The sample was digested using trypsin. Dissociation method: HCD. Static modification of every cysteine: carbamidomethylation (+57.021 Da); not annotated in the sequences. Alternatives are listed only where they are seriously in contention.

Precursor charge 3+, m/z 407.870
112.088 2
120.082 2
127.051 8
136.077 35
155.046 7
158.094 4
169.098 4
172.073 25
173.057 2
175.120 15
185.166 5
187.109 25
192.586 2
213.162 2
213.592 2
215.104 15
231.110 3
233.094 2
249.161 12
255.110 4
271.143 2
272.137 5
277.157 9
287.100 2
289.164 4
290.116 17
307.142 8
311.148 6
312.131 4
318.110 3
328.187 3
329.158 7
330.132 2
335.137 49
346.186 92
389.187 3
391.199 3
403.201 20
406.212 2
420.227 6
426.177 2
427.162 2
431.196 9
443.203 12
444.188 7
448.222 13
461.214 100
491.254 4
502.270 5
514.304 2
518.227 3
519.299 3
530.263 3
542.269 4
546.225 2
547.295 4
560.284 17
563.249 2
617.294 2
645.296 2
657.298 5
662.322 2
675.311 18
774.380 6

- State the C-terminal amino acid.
  R = arginine.

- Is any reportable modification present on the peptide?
  No reportable modification.

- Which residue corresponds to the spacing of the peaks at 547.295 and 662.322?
  Subtraction gives 115.027, which matches the residue mass of aspartate (D) (115.027).

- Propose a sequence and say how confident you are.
  GNYLVDVDGNR
Confidence in the match: 99%

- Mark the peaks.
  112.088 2 immonium R-NH3
120.082 2 unknown
127.051 8 unknown
136.077 35 immonium Y
155.046 7 b2-NH3
158.094 4 y1-NH3
169.098 4 unknown
172.073 25 b2
173.057 2 int(DG)
175.120 15 y1
185.166 5 int(LV-CO)
187.109 25 int(VD-CO)
192.586 2 unknown
213.162 2 int(LV)
213.592 2 unknown
215.104 15 int(VD)
231.110 3 y4++
233.094 2 unknown
249.161 12 int(YL-CO)
255.110 4 unknown
271.143 2 unknown
272.137 5 y2-NH3
277.157 9 int(YL)
287.100 2 int(DGN)
289.164 4 y2
290.116 17 unknown
307.142 8 a3
311.148 6 unknown
312.131 4 unknown
318.110 3 b3-NH3
328.187 3 int(LVD)
329.158 7 y3-NH3
330.132 2 int(DVD)
335.137 49 b3
346.186 92 y3
389.187 3 unknown
391.199 3 int(NYL)
403.201 20 unknown
406.212 2 unknown
420.227 6 a4
426.177 2 unknown
427.162 2 unknown
431.196 9 b4-NH3
443.203 12 y4-H2O
444.188 7 y4-NH3
448.222 13 b4
461.214 100 y4
491.254 4 int(YLVD)
502.270 5 unknown
514.304 2 unknown
518.227 3 unknown
519.299 3 a5
530.263 3 b5-NH3
542.269 4 y5-H2O
546.225 2 unknown
547.295 4 b5
560.284 17 y5
563.249 2 unknown
617.294 2 unknown
645.296 2 b6-NH3
657.298 5 y6-H2O
662.322 2 b6
675.311 18 y6
774.380 6 y7